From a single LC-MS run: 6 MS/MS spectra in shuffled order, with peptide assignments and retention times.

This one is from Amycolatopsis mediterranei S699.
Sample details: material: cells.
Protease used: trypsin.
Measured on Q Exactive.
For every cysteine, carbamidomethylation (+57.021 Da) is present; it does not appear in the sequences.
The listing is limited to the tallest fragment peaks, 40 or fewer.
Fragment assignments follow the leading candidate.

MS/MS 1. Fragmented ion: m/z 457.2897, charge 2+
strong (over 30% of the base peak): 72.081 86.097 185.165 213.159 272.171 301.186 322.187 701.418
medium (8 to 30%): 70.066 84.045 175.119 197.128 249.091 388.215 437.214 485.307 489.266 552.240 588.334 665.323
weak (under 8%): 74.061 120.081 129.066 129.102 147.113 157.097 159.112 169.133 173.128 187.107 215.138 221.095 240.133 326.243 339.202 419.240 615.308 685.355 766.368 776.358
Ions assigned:
y1 +K	147.11
y3 +PG	301.19
y4 +S	388.22
y5 +T	489.27
y6 +V	588.33
y7 +I	701.42
b2 +LV	213.16
b3 +I	326.24
y1-H2O	129.10
y2-NH3	187.11
a2	185.17
immonium P	70.07
immonium V	72.08
immonium T	74.06
immonium L/I	86.10
Assignment: LVIVTSPGK (prob. 0.99)
tR = 32.7 min

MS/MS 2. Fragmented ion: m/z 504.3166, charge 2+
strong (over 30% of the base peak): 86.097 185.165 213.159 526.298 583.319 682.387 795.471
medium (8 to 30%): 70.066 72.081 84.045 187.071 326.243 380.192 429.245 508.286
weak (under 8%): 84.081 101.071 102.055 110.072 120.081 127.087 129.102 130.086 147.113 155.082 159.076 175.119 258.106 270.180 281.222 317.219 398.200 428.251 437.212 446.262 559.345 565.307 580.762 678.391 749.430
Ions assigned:
y1 +K	147.11
y5	429.25
y6 +P	526.30
y7 +G	583.32
y8 +V	682.39
y9 +L	795.47
b2 +LV	213.16
b3 +L	326.24
y1-H2O	129.10
y1-NH3	130.09
a2	185.17
int. GP-CO	127.09
int. GP	155.08
int. LVG	270.18
int. PPGAG	380.19
immonium P	70.07
immonium V	72.08
immonium K-NH3	84.08
immonium L/I	86.10
Assignment: LVLVGPPGAGK (prob. 0.99)
Looks chimeric with: EAGEHIHHTTTQLIEGLK, charge 4, m/z 504.26; its peaks: b3 258.11, y3 317.22, y4 446.26, y5 559.35
tR = 37.1 min

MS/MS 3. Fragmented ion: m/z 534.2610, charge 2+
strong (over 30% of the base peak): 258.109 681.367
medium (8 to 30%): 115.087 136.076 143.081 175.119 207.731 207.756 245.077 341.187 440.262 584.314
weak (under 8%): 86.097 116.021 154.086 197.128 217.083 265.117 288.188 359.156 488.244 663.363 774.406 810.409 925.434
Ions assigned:
y1 +R	175.12
y4 +PPA	440.26
y6 +GS	584.31
y7 +P	681.37
y7^2	341.19
y8 +E	810.41
y9 +D	925.43
b2 +AA	143.08
b3 +D	258.11
y7-H2O	663.36
a2	115.09
int. DE-CO	217.08
int. DE	245.08
Assignment: AADEPGSPPAR (prob. 0.99)
tR = 23.0 min

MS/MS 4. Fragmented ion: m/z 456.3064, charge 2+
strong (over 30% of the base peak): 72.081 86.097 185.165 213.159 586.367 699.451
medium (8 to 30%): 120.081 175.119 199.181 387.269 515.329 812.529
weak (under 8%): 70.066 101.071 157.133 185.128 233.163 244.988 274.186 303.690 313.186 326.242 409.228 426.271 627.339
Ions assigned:
y1 +R	175.12
y2 +V	274.19
y3 +L	387.27
y4 +Q	515.33
y5 +A	586.37
y6 +I	699.45
y7 +L	812.53
b2 +VL	213.16
b3 +I	326.24
a2	185.17
int. IA-CO	157.13
int. IA	185.13
int. IAQ	313.19
int. LIAQ	426.27
immonium V	72.08
immonium L/I	86.10
immonium Q	101.07
Assignment: VLIAQLVR (prob. 0.99)
tR = 42.5 min

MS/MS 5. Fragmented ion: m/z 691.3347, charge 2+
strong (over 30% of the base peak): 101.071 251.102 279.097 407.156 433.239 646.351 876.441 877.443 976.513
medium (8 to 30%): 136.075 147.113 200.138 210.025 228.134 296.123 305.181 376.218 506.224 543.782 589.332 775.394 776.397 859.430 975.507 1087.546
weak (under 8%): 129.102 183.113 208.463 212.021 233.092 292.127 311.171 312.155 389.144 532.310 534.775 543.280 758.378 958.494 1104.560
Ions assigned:
y1 +K	147.11
y3 +GT	305.18
y4 +A	376.22
y5 +G	433.24
y6 +V	532.31
y7 +G	589.33
y8 +G	646.35
y9 +E	775.39
y10 +T	876.44
y11 +V	975.51
b2 +DY	279.10
b3 +Q	407.16
b4 +V	506.22
y1-H2O	129.10
y12-H2O^2	543.28
b3-H2O	389.14
a2	251.10
int. QV-CO	200.14
int. QV	228.13
int. YQ	292.13
immonium Q	101.07
immonium Y	136.08
Assignment: DYQVTEGGVGAGTK (prob. 0.99)
tR = 34.5 min

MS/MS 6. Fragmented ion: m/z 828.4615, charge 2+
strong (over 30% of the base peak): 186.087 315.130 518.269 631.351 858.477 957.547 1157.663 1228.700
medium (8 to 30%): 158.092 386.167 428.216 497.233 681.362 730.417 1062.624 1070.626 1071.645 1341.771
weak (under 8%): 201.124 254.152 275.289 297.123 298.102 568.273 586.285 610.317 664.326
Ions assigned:
y6	518.27
y7 +L	631.35
y8 +V	730.42
y9 +Q	858.48
y10 +V	957.55
y11 +I	1070.63
y12 +S	1157.66
y13 +A	1228.70
y14 +I	1341.77
b2 +NA	186.09
b3 +E	315.13
b4 +I	428.22
b6 +AS	586.29
b3-H2O	297.12
b3-NH3	298.10
b6-H2O	568.27
b7-H2O	681.36
a2	158.09
int. SI	201.12
Assignment: NAEIASIVQVLGAGTGR (prob. 0.99)
tR = 53.1 min